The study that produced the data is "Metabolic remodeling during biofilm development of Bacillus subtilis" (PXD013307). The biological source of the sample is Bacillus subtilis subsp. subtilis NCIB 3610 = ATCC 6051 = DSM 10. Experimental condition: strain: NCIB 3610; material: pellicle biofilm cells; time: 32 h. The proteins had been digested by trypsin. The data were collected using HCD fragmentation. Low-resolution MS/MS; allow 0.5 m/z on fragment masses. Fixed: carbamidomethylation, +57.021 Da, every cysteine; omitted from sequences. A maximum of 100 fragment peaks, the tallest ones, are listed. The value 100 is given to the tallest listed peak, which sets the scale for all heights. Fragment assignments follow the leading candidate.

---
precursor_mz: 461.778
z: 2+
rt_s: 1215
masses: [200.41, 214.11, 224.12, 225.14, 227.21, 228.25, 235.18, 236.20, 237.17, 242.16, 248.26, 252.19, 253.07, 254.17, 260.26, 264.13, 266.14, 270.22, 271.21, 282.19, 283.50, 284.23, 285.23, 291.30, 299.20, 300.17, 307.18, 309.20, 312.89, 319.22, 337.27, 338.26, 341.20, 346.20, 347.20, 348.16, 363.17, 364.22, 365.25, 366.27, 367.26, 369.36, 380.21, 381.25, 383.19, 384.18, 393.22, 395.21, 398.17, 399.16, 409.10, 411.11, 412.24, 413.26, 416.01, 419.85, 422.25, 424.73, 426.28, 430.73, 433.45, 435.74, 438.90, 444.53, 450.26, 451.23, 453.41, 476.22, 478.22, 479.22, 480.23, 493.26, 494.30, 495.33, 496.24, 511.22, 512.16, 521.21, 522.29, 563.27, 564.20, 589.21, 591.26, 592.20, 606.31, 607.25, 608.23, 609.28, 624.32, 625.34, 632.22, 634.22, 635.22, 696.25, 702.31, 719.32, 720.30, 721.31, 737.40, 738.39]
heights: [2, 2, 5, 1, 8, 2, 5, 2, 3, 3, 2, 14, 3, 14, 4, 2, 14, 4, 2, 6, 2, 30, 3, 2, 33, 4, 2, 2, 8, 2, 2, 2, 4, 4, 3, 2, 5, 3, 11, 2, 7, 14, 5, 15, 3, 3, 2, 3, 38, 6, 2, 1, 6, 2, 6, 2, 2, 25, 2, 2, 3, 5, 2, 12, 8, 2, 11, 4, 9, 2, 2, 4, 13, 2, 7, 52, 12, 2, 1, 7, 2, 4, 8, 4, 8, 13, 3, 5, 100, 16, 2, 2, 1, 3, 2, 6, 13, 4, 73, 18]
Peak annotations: y2 at 284.23, y3 at 398.17, y4 at 511.22, y5 at 624.32, y6 at 737.40, y6++ at 369.36, b3 at 299.20, b4 at 412.24, y2-H2O at 266.14, b3-NH3 at 282.19, b4-NH3 at 395.21, y3 isotope at 399.16, b4 isotope at 413.26, y4 isotope at 512.16, y5 isotope at 625.34, y6 isotope at 738.39
Call: GQILINHK, secure
Modifications: none; Molecular formula: C41H71N13O11; Matched intensity: 52%; Source protein: Cell division ATP-binding protein FtsE (ftsE, O34814); Position in protein: 57-64